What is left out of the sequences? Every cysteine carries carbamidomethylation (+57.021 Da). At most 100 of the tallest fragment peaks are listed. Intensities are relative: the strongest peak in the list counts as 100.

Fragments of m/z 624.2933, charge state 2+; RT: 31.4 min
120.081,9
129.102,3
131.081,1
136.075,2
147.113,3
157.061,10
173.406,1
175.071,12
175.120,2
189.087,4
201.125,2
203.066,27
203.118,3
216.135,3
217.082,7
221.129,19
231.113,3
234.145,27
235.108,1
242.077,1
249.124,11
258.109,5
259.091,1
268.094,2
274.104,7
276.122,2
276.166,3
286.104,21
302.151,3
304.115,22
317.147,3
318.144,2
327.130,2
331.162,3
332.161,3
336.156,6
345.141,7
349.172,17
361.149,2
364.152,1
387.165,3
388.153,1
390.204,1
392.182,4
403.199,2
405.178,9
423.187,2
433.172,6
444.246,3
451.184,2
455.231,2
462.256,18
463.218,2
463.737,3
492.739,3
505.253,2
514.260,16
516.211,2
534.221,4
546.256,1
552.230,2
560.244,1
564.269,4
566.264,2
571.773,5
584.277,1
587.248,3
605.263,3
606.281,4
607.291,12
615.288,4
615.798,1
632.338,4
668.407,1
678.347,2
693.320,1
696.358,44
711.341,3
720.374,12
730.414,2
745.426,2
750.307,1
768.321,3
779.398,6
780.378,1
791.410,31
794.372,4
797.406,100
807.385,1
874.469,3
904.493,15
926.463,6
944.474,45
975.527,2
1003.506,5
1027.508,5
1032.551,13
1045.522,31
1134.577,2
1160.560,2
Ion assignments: y1 +K (147.113), y2 +S (234.145), y3 +N[Deamidated] (349.172), y4 +L (462.256), y6 +AY (696.358), y7 +T (797.406), y8 +F (944.474), y9 +T (1045.522), y10 +D (1160.560), b2 +SD (203.066), b3 +T (304.115), b4 +F (451.184), b5 +T (552.230), y1-H2O (129.102), y2-H2O (216.135), y3-H2O (331.162), y4-H2O (444.246), y6-H2O (678.347), y7-H2O (779.398), y7-NH3 (780.378), y7-H2O^2+ (390.204), y8-H2O (926.463), y8-H2O^2+ (463.737), y9-H2O (1027.508), y9-H2O^2+ (514.260), y10-H2O^2+ (571.773), b3-H2O (286.104), b4-H2O (433.172), b5-H2O (534.221), b6-H2O (605.263), b7-H2O (768.321), a2 (175.071), a3 (276.122), a4 (423.187), p-H2O^2+ (615.288), internal-DT-CO (189.087), internal-DT (217.082), internal-TF-CO (221.129), internal-TF-H2O (231.113), internal-AY (235.108), internal-TF (249.124), internal-TAY-H2O (318.144), internal-TAY (336.156), internal-DTF (364.152), internal-YLN[Deamidated] (392.182), internal-AYLN[Deamidated] (463.218), immonium F (120.081), immonium Y (136.075)
Peptide: SDTFTAYLN[Deamidated]SK
Probability correct: 0.99
Alternative assignments: none found
Modifications: deamidation on N9
Explained intensity: 71%
Cleavages seen: 9 of 10
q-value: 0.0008
Protein match: Lipoprotein (FEAC_11280, A0A0D8FV87)
Measured neutral mass: 1246.572 Da

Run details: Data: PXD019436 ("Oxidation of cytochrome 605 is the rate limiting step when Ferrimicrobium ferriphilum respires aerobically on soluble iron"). The sample analysed here came from Ferrimicrobium acidiphilum DSM 19497. Recorded for this sample: strain: DSM 19497; material: cells. Protein cleavage by trypsin. Spectra were acquired by HCD fragmentation; the instrument was Orbitrap Fusion.